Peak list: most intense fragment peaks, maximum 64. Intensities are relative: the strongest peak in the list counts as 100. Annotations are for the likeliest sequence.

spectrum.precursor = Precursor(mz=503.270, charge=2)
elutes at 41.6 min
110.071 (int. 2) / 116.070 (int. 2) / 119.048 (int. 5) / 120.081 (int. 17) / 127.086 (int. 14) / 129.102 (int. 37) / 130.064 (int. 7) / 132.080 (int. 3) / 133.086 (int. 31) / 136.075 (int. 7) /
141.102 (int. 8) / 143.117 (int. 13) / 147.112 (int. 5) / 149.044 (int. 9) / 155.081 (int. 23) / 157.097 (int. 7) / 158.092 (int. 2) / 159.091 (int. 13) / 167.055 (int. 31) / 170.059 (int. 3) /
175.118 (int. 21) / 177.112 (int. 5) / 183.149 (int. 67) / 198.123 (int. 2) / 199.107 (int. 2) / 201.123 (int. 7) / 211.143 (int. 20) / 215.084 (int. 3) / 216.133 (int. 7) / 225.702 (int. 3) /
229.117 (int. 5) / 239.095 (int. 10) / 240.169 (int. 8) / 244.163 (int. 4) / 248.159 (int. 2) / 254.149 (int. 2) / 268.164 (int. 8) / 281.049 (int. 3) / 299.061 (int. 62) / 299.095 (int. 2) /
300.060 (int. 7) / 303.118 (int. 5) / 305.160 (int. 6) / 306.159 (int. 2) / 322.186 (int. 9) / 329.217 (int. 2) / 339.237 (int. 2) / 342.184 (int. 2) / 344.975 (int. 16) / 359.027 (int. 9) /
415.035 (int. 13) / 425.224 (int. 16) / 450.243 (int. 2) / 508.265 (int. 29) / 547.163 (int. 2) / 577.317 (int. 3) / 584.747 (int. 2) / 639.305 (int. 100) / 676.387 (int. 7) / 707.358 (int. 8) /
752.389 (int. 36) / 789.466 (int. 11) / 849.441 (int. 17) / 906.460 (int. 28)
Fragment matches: 120.08 Imm-F, 127.09 internal GP-CO, 129.10 a2, 155.08 internal GP, 157.10 b2, 158.09 y1-NH3, 159.09 Imm-W, 175.12 y1, 183.15 internal PI-CO, 211.14 internal PI, 254.15 b3, 268.16 internal GPI, 305.16 y2-NH3, 322.19 y2, 342.18 internal PIM, 425.22 y6++, 508.27 y3, 639.31 y4, 752.39 y5, 849.44 y6, 906.46 y7
Best hit: VGPIMWFR - confident
Modified residues: none; Elemental formula: C49H72N12O9S; Theoretical neutral mass: 1004.5266 Da; Backbone bonds with an ion: 7 of 7; Source protein: Signal-regulatory protein beta-1 (SIRPB1, O00241); Taxon: Homo sapiens; Precursor neutral mass: 1004.525 Da; Residues whose order the peaks leave open: none

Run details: The sample was obtained from Homo sapiens. Recorded for this sample: material: urine; clinical group: healthy; extract: protein fraction (ultrafiltration retentate, digested); fraction: fraction 6; method: LC-MS/MS, Q Exactive. Ion dissociation was performed by HCD.